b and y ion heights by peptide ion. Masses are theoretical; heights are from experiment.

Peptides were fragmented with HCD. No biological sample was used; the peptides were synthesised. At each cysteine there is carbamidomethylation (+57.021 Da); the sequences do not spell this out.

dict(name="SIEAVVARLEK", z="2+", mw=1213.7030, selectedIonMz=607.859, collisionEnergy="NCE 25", peak_list=[
    (147.113,22,"y1"),
    (201.123,49,"b2"),
    (276.155,7,"y2"),
    (330.166,37,"b3"),
    (389.239,9,"y3"),
    (401.203,52,"b4"),
    (413.743,2,"b8++"),
    (443.279,17,"y8++"),
    (470.285,2,"b9++"),
    (500.271,24,"b5"),
    (507.801,100,"y9++"),
    (545.341,11,"y4"),
    (564.343,6,"y10++"),
    (599.340,24,"b6"),
    (616.378,46,"y5"),
    (715.446,89,"y6"),
    (814.515,53,"y7"),
    (826.478,9,"b8"),
    (885.552,54,"y8"),
    (939.562,14,"b9"),
    (1014.594,65,"y9"),
    (1068.605,28,"b10")
])

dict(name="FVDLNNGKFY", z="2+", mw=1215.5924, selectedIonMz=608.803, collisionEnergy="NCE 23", peak_list=[
    (182.081,20,"y1"),
    (247.144,38,"b2"),
    (329.150,19,"y2"),
    (362.171,23,"b3"),
    (444.732,2,"b8++"),
    (457.245,2,"y3"),
    (475.255,7,"b4"),
    (485.735,4,"y8++"),
    (514.266,7,"y4"),
    (518.267,11,"b9++"),
    (535.269,2,"y9++"),
    (589.298,5,"b5"),
    (628.309,10,"y5"),
    (703.341,4,"b6"),
    (742.352,27,"y6"),
    (760.362,2,"b7"),
    (855.436,15,"y7"),
    (888.457,15,"b8"),
    (970.463,100,"y8"),
    (1035.526,18,"b9"),
    (1069.531,7,"y9")
])

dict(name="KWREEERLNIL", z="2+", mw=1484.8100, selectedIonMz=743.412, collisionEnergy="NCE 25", peak_list=[
    (471.283,26,"b3"),
    (507.759,44,"b7++"),
    (508.275,13,"y8++"),
    (564.301,10,"b8++"),
    (586.325,45,"y9++"),
    (600.325,17,"b4"),
    (621.323,59,"b9++"),
    (628.414,52,"y5"),
    (677.865,84,"b10++"),
    (679.365,85,"y10++"),
    (729.368,95,"b5"),
    (757.457,100,"y6"),
    (858.410,35,"b6"),
    (886.499,15,"y7"),
    (1015.542,40,"y8")
])

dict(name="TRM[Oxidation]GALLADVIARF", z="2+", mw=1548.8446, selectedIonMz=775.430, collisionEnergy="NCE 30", peak_list=[
    (166.086,16,"y1"),
    (258.156,14,"b2"),
    (393.224,4,"y3"),
    (396.224,4,"y7++"),
    (405.191,4,"b3"),
    (473.245,11,"b9++"),
    (506.309,4,"y4"),
    (522.779,9,"b10++"),
    (579.321,4,"b11++"),
    (605.377,100,"y5"),
    (692.890,30,"b13++"),
    (720.404,11,"y6"),
    (759.418,5,"b7"),
    (791.441,16,"y7"),
    (904.525,13,"y8"),
    (945.482,42,"b9"),
    (1017.609,11,"y9"),
    (1044.551,13,"b10"),
    (1088.646,6,"y10"),
    (1145.668,15,"y11"),
    (1157.635,5,"b11"),
    (1228.672,15,"b12"),
    (1292.703,6,"y12")
])

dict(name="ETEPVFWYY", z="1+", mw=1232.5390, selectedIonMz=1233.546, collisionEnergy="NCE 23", peak_list=[
    (345.145,7,"y2"),
    (360.140,3,"b3"),
    (457.193,2,"b4"),
    (531.224,8,"y3"),
    (556.261,21,"b5"),
    (678.292,20,"y4"),
    (703.330,54,"b6"),
    (874.413,74,"y6"),
    (889.409,100,"b7"),
    (1003.456,8,"y7"),
    (1052.472,58,"b8")
])

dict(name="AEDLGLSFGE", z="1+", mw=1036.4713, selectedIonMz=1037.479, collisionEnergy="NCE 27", peak_list=[
    (148.060,4,"y1"),
    (201.087,10,"b2"),
    (205.082,19,"y2"),
    (316.114,57,"b3"),
    (352.150,32,"y3"),
    (429.198,20,"b4"),
    (439.182,27,"y4"),
    (486.219,90,"b5"),
    (552.266,29,"y5"),
    (599.304,100,"b6"),
    (609.288,41,"y6"),
    (686.336,70,"b7"),
    (722.372,17,"y7"),
    (833.404,29,"b8"),
    (837.399,6,"y8"),
    (890.425,16,"b9")
])

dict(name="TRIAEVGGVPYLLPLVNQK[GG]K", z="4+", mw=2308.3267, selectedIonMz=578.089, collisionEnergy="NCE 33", peak_list=[
    (147.113,2,"y1"),
    (186.124,1,"b3++"),
    (316.180,2,"y4++"),
    (364.208,3,"b7++"),
    (365.714,2,"y5++"),
    (371.240,1,"b3"),
    (389.251,6,"y2"),
    (392.719,3,"b8++"),
    (442.277,4,"b4"),
    (470.782,13,"y7++"),
    (476.285,2,"y11+++"),
    (517.309,6,"y3"),
    (527.324,4,"y8++"),
    (571.320,23,"b5"),
    (572.311,7,"b11++"),
    (631.352,29,"y4"),
    (665.398,2,"y10++"),
    (670.388,8,"b6"),
    (713.924,16,"y11++"),
    (727.410,6,"b7"),
    (730.421,13,"y5"),
    (784.431,100,"b8"),
    (843.505,5,"y6"),
    (883.500,34,"b9"),
    (940.557,81,"y7"),
    (1053.641,13,"y8"),
    (1143.616,1,"b11"),
    (1166.726,8,"y9"),
    (1329.789,2,"y10")
])

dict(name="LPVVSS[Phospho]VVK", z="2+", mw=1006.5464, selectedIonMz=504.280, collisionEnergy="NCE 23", peak_list=[
    (147.113,5,"y1"),
    (211.144,11,"b2"),
    (246.181,2,"y2"),
    (310.213,4,"b3"),
    (399.212,3,"y7++"),
    (409.281,2,"b4"),
    (447.738,100,"y8++"),
    (599.280,4,"y5"),
    (698.348,5,"y6"),
    (797.417,17,"y7"),
    (861.448,2,"b8"),
    (894.470,11,"y8")
])

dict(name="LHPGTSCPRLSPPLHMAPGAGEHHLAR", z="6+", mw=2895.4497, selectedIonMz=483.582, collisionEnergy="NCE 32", peak_list=[
    (175.119,14,"y1"),
    (246.156,11,"y2"),
    (248.653,16,"y4++"),
    (251.150,100,"b2"),
    (273.812,3,"y7+++"),
    (297.156,2,"b6++"),
    (297.491,3,"y8+++"),
    (317.183,28,"y5++"),
    (348.203,3,"b3"),
    (348.849,6,"y10+++"),
    (359.240,21,"y3"),
    (381.704,2,"y6++"),
    (405.224,3,"b4"),
    (410.215,36,"y7++"),
    (435.224,2,"b12+++"),
    (445.733,19,"y8++"),
    (461.895,17,"y13+++"),
    (467.575,5,"b13+++"),
    (474.244,31,"y9++"),
    (496.299,40,"y4"),
    (499.590,2,"y14+++"),
    (506.272,3,"b5"),
    (522.770,64,"y10++"),
    (531.940,3,"y15+++"),
    (550.956,7,"b15+++"),
    (558.289,15,"y11++"),
    (560.290,2,"b10++"),
    (564.291,5,"y16+++"),
    (593.304,3,"b6"),
    (594.636,2,"b16+++"),
    (603.806,4,"b11++"),
    (618.315,8,"b17+++"),
    (623.809,11,"y12++"),
    (633.358,13,"y5"),
    (652.332,4,"b12++"),
    (692.339,7,"y13++"),
    (693.352,2,"b20+++"),
    (700.859,18,"b13++"),
    (748.881,2,"y14++"),
    (757.401,9,"b14++"),
    (819.422,5,"y7"),
    (890.459,2,"y8"),
    (928.462,1,"y26+++"),
    (947.481,5,"y9"),
    (1044.533,5,"y10"),
    (1115.570,2,"y11"),
    (1246.611,1,"y12")
])

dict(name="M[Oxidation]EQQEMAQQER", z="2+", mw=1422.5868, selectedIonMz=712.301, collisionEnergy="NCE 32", peak_list=[
    (175.119,25,"y1"),
    (277.085,51,"b2"),
    (304.162,23,"y2"),
    (405.144,44,"b3"),
    (432.220,40,"y3"),
    (510.232,5,"y8++"),
    (533.202,15,"b4"),
    (560.279,49,"y4"),
    (574.262,5,"y9++"),
    (631.316,89,"y5"),
    (662.245,13,"b5"),
    (762.356,91,"y6"),
    (864.323,4,"b7"),
    (891.399,83,"y7"),
    (1019.457,100,"y8"),
    (1147.516,60,"y9"),
    (1276.559,11,"y10")
])

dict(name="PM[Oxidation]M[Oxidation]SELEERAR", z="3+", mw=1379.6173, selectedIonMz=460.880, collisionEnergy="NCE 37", peak_list=[
    (175.119,42,"y1"),
    (201.632,23,"y3++"),
    (245.095,32,"b2"),
    (246.156,19,"y2"),
    (266.154,84,"y4++"),
    (330.675,6,"y5++"),
    (387.217,61,"y6++"),
    (402.257,16,"y3"),
    (451.738,39,"y7++"),
    (495.254,100,"y8++"),
    (531.300,13,"y4"),
    (568.772,39,"y9++"),
    (608.205,6,"b5"),
    (642.290,6,"y10++"),
    (660.342,10,"y5"),
    (773.426,10,"y6"),
    (989.501,6,"y8")
])

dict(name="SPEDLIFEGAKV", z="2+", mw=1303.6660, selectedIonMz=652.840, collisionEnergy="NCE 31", peak_list=[
    (185.092,79,"b2"),
    (246.181,52,"y2"),
    (314.135,26,"b3"),
    (317.218,9,"y3"),
    (374.240,42,"y4"),
    (429.162,63,"b4"),
    (503.282,29,"y5"),
    (542.246,49,"b5"),
    (609.324,100,"y11++"),
    (650.351,88,"y6"),
    (655.330,22,"b6"),
    (763.435,73,"y7"),
    (876.519,32,"y8"),
    (931.441,7,"b8"),
    (991.546,68,"y9"),
    (1059.499,6,"b10"),
    (1120.589,59,"y10")
])

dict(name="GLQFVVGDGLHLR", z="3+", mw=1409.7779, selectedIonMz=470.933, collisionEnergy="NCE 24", peak_list=[
    (171.113,40,"b2"),
    (175.119,5,"y1"),
    (213.135,3,"y3++"),
    (288.203,7,"y2"),
    (298.187,15,"y5++"),
    (299.171,32,"b3"),
    (355.701,6,"y6++"),
    (384.212,61,"y7++"),
    (425.262,14,"y3"),
    (433.746,100,"y8++"),
    (446.240,7,"b4"),
    (483.280,42,"y9++"),
    (538.346,2,"y4"),
    (545.308,4,"b5"),
    (556.814,60,"y10++"),
    (595.367,14,"y5"),
    (620.844,18,"y11++"),
    (710.394,6,"y6"),
    (767.416,42,"y7"),
    (866.484,34,"y8"),
    (965.553,7,"y9")
])